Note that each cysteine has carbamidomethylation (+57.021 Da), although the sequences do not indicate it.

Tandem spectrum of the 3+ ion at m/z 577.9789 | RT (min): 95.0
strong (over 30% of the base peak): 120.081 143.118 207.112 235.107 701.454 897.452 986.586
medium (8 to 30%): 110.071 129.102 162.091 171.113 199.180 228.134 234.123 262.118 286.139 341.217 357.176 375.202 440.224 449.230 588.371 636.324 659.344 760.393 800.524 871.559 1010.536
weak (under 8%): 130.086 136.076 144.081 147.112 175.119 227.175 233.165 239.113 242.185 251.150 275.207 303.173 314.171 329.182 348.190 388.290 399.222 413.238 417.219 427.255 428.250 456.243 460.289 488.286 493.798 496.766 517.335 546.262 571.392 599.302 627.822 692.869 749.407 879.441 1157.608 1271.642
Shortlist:
  SFLINFIHTLENQR (very high)
PTMs: none
Formula: C79H122N22O22
Calculated monoisotopic mass: 1730.9104 Da
Precursor error: +2.6 ppm
Share of listed intensity explained: 61%
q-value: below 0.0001
Source protein: Plexin-B2 (PLXNB2, O15031)
Residues: 1327-1340
Measured neutral mass: 1730.915 Da
Explained peaks: a2 at 207.112 | y7 at 897.452 | b2 at 235.107 | immonium F at 120.081 | y6 at 760.393 | internal INF at 375.202 | internal LI-CO at 199.180 | internal LEN at 357.176 | internal IN at 228.134 | y8 at 1010.536 | immonium H at 110.071 | y5 at 659.344 | internal LIN at 341.217 | y7^2 at 449.230 | y7-H2O^2 at 440.224 | internal NF-CO at 234.123 | y10^2 at 636.324 | internal NF at 262.118 | internal LI at 227.175 | y3 at 417.219 | y4 at 546.262 | y11^2 at 692.869 | internal FLIN at 488.286 | y1 at 175.119 | y9 at 1157.608 | b3 at 348.190 | y7-H2O at 879.441 | y12^2 at 749.407 | y10 at 1271.642 | internal IH at 251.150 | y10-NH3^2 at 627.822 | y8-H2O^2 at 496.766 | y2 at 303.173 | internal HT at 239.113

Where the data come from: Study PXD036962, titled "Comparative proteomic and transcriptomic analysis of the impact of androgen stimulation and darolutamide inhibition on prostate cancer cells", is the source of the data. The sample comes from Homo sapiens. Androgen-sensitive VCaP prostate cancer cells were stimulated with the synthetic androgen R1881 and treated with the AR antagonist darolutamide, and profiled by label-free proteomics at two time points. The study compares protein responses with transcript responses to androgen stimulation and AR inhibition. The sample: strain: VCaP; material: prostate cancer cell line. Proteolysis: trypsin. Data were collected with HCD fragmentation on Q Exactive Plus.